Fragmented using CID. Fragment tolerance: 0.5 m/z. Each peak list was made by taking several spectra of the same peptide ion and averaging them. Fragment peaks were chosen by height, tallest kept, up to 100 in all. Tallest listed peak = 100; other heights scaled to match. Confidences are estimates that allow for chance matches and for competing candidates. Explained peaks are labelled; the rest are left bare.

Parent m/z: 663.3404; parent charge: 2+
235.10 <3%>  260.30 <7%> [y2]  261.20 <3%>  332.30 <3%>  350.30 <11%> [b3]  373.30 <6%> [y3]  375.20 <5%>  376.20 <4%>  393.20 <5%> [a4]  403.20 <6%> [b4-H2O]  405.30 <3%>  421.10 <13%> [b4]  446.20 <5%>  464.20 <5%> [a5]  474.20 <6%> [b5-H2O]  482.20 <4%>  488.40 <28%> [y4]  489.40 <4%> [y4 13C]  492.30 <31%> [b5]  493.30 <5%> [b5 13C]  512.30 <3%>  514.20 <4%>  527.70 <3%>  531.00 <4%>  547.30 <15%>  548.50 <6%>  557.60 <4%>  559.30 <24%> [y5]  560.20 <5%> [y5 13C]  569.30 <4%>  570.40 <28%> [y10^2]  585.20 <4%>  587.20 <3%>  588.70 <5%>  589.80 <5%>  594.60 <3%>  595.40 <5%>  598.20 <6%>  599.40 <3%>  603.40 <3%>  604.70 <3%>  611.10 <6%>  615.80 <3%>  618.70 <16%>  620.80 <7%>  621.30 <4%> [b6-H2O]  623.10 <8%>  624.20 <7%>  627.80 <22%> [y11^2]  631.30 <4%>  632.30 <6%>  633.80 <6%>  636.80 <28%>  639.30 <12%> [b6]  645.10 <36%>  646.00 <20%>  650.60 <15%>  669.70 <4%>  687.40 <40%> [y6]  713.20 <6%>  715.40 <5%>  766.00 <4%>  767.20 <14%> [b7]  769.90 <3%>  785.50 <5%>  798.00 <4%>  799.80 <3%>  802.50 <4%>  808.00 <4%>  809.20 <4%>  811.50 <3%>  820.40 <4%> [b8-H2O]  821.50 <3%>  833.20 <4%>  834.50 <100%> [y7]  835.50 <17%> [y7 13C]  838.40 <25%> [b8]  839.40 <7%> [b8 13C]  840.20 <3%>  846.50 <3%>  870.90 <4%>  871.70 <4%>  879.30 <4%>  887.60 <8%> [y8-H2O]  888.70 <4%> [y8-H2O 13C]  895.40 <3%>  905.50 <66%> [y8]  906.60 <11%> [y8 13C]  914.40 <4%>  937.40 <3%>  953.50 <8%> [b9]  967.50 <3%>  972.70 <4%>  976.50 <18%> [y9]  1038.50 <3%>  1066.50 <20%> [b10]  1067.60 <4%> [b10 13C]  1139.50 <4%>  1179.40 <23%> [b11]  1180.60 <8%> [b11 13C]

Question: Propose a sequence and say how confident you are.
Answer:
- ADYAAFQADILK, high, 99%

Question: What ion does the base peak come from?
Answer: The ion observed at m/z 834.50 is y7. It represents the last 7 residues (FQADILK), charge 1+.